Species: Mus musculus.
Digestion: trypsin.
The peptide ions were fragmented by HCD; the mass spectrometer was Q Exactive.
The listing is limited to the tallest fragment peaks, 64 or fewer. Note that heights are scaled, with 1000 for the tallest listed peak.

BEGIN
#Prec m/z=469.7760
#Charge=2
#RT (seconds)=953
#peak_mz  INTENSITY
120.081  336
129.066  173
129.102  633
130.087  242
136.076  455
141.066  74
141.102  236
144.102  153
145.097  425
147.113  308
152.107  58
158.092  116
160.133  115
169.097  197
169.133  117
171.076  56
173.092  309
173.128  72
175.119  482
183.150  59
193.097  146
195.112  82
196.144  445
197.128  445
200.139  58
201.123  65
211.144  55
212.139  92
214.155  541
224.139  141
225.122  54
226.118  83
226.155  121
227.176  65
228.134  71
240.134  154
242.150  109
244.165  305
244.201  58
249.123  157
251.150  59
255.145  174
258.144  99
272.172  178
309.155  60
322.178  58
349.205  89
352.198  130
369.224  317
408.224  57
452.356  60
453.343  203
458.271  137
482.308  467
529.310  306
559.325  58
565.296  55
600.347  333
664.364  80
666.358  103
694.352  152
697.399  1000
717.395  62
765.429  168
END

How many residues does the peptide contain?
9 residues.

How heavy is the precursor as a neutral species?
By the relation M = (m/z − 1.00728) × 2, M is 937.537 Da.

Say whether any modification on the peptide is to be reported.
No.

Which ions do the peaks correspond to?
* 175.119 = y1
* 272.172 = y2
* 458.271 = y4
* 529.310 = y5
* 600.347 = y6
* 697.399 = y7
* 349.205 = y7^2
* 242.150 = b2
* 158.092 = y1-17
* 255.145 = y2-17
* 224.139 = b2-18
* 225.122 = b2-17
* 322.178 = b3-17
* 214.155 = a2
* 240.134 = int(PAA)
* 258.144 = int(ASV)

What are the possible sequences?
QLPAASVPR
Confidence: high

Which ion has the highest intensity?
m/z 697.399 is due to y7, that is, the last 7 residues (PAASVPR), charge 1+.